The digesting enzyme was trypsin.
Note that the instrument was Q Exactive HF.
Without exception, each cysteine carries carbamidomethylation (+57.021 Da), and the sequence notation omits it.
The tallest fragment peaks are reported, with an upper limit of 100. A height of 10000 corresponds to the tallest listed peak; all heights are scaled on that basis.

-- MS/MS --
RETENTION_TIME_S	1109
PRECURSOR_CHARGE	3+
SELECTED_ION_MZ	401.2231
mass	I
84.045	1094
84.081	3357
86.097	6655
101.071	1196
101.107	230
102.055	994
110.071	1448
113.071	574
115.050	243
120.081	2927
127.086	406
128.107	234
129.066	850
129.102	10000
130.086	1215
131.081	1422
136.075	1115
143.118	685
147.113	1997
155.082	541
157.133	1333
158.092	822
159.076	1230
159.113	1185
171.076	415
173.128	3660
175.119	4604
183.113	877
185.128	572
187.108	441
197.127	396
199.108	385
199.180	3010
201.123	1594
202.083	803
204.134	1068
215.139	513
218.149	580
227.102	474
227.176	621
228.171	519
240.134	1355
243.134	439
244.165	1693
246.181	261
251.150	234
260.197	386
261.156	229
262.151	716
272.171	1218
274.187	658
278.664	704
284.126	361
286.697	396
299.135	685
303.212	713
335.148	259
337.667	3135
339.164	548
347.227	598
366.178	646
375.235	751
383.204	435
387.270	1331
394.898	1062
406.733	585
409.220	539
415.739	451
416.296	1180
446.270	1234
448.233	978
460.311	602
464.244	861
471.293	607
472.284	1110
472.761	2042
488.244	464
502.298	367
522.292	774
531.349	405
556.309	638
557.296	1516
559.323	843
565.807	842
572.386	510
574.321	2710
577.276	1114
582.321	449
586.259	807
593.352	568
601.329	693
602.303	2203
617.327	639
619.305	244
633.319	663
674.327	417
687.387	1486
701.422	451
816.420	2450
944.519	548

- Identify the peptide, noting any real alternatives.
  1) ASVKEQGDLVR - 99%

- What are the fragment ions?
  [(84.045, "immonium E-H2O"), (84.081, "immonium K-NH3"), (86.097, "immonium L/I"), (101.071, "immonium Q"), (101.107, "immonium K"), (102.055, "immonium E"), (131.081, "a2"), (158.092, "y1-NH3"), (159.076, "b2"), (175.119, "y1"), (240.134, "b3-H2O"), (274.187, "y2"), (387.270, "y3"), (464.244, "y8-NH3 2+"), (472.761, "y8 2+"), (502.298, "y4"), (522.292, "y9 2+"), (557.296, "y10-NH3 2+"), (559.323, "y5"), (565.807, "y10 2+"), (601.329, "precursor 2+"), (687.387, "y6"), (816.420, "y7"), (944.519, "y8")]

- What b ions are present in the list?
  b2.